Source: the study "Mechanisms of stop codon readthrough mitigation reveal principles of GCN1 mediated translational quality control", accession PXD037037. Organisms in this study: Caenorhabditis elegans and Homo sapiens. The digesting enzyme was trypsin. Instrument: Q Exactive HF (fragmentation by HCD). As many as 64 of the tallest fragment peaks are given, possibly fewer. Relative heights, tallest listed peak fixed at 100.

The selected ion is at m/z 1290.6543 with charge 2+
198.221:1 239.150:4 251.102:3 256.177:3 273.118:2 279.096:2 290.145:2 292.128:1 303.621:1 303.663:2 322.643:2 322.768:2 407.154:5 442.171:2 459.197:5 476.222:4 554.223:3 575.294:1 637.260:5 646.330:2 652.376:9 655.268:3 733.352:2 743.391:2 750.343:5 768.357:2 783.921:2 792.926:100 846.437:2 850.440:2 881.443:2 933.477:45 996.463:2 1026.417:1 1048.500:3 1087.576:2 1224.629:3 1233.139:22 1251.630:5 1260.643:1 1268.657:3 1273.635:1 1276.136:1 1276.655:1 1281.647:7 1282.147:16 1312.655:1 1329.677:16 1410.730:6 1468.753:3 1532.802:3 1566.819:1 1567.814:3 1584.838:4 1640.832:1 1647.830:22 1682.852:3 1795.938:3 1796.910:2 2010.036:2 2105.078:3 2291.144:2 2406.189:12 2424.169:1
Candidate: DYQFTILDVRPALDSLSAVWDR
Chance of being right: 0.99
Mods: none; Precursor error: -3.1 ppm; Share of listed intensity explained: 89%; Bond coverage: 19 of 21; From protein: Holocytochrome c-type synthase (HCCS, P53701); Location: 237-258; Order not shown by the fragments: P11-L13
Assignments: 290.145 = y2, 476.222 = y3, 575.294 = y4, 646.330 = y5, 733.352 = y6, 846.437 = y7, 933.477 = y8, 1048.500 = y9, 1329.677 = y12, 743.391 = y13++, 1584.838 = y14, 792.926 = y14++, 850.440 = y15++, 1087.576 = y19++, 1233.139 = y21++, 279.096 = b2, 407.154 = b3, 554.223 = b4, 655.268 = b5, 768.357 = b6, 881.443 = b7, 996.463 = b8, 1251.630 = b10, 1532.802 = b13, 1647.830 = b14, 2105.078 = b19, 2291.144 = b20, 2406.189 = b21, 273.118 = y2-NH3, 459.197 = y3-NH3, 1312.655 = y12-NH3, 1468.753 = y13-NH3, 1566.819 = y14-H2O, 1567.814 = y14-NH3, 783.921 = y14-H2O++, 1682.852 = y15-NH3, 1795.938 = y16-NH3, 2010.036 = y18-NH3, 1224.629 = y21-NH3++, 637.260 = b5-H2O, 750.343 = b6-H2O, 251.102 = a2, 1281.647 = precursor-H2O++, 1282.147 = precursor-NH3++, 256.177 = int(VR), 292.128 = int(YQ)